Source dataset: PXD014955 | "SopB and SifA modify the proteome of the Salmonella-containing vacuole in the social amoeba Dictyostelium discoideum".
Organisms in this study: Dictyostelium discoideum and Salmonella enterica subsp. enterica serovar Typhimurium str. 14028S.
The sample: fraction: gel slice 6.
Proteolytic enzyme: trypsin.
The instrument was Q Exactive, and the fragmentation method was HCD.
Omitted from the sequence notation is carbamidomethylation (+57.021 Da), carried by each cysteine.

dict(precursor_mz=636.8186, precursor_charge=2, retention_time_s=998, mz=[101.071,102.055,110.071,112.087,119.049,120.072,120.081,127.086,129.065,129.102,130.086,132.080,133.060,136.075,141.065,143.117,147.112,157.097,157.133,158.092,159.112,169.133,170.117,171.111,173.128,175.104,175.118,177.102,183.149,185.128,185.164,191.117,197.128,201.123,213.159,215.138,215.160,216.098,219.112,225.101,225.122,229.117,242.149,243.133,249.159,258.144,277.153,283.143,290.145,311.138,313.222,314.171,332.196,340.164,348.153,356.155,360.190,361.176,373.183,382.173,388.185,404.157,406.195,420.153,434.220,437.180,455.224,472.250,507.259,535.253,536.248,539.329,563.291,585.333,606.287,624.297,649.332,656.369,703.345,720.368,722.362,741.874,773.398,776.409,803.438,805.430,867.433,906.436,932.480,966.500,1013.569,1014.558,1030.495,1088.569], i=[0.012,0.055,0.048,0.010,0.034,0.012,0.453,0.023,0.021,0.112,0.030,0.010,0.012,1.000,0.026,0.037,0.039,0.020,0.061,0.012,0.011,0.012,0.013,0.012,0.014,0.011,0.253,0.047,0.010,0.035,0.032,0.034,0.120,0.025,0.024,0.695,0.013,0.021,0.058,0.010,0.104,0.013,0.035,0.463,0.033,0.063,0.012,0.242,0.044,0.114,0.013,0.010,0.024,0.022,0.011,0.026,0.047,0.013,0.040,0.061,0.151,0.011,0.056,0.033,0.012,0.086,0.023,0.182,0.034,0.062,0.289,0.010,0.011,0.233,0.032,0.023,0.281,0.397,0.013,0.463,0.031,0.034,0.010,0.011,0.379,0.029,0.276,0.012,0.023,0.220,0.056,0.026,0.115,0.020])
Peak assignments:
a1 102.06
R-NH3 immonium 112.09
F immonium 120.08
Y immonium 136.08
internal-AI-CO 157.13
y1-NH3 158.09
y1 175.12
internal-AI 185.13
internal-IV-CO 185.16
internal-FA-CO 191.12
internal-IV 213.16
a2 215.14
internal-FA 219.11
b2-H2O 225.12
b2 243.13
internal-LY-CO 249.16
internal-LY 277.15
internal-YF-CO 283.14
y2 290.15
internal-YF 311.14
internal-FAI 332.20
internal-IVM(ox) 360.19
y3-CH4SO 373.18
internal-YFA 382.17
b3-H2O 388.19
b3 406.20
y3-NH3 420.15
y7++ 434.22
y3 437.18
y4-CH4SO 472.25
b4-H2O 535.25
y4 536.25
y9-H2O++ 563.29
y5-CH4SO 585.33
b5-H2O 606.29
b5 624.30
y5 649.33
y6-CH4SO 656.37
y6-NH3 703.35
y6 720.37
y7-CH4SO 803.44
y7 867.43
y8-CH4SO 966.50
y8 1030.50
Leading candidate: ELYFAIVM(ox)DR
Confidence in the match: very high
Modified residues: oxidation on M8 | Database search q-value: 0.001 | Source protein: Succinate--CoA ligase [GDP-forming] subunit beta, mitochondrial (scsB, Q869S7)